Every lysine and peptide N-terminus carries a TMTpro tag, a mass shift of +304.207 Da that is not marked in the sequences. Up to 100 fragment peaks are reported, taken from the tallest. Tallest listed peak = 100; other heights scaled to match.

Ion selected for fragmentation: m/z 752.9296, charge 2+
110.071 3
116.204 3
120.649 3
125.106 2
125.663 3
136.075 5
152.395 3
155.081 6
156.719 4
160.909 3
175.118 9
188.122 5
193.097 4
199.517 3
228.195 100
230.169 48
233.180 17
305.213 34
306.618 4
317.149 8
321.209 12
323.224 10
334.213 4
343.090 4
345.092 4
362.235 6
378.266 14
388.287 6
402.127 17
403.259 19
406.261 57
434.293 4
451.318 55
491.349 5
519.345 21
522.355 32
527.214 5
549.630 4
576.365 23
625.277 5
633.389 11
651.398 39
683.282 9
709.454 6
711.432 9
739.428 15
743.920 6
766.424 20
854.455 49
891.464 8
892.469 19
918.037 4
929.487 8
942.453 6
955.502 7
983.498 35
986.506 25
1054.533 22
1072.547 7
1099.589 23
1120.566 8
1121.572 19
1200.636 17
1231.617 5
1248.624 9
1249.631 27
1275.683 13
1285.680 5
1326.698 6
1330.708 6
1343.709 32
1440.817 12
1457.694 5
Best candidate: TLGYDEAK, 99%
Theoretical neutral mass: 1503.8430 Da
Share of listed intensity explained: 49%
Bonds covered: 7 of 7
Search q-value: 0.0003
Precursor neutral mass: 1503.845 Da
Residues the ladder does not order: none
Marked peaks: 136.075 [Imm-Y], 305.213 [whole tag], 378.266 [a1], 406.261 [b1], 434.293 [y1-NH3], 451.318 [y1], 491.349 [a2], 519.345 [b2], 522.355 [y2], 576.365 [b3], 633.389 [y3-H2O], 651.398 [y3], 711.432 [a4], 739.428 [b4], 743.920 [precursor-H2O++], 766.424 [y4], 854.455 [b5], 929.487 [y5], 955.502 [a6], 983.498 [b6], 986.506 [y6], 1054.533 [b7], 1099.589 [y7]

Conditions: organism=Mus musculus. Sample details: strain: C57BL/6J; genotype: wild type; mixed in run: ages 6, 15, 24 and 30 months. Proteolysis: trypsin. The peptides were measured on Orbitrap Fusion Lumos.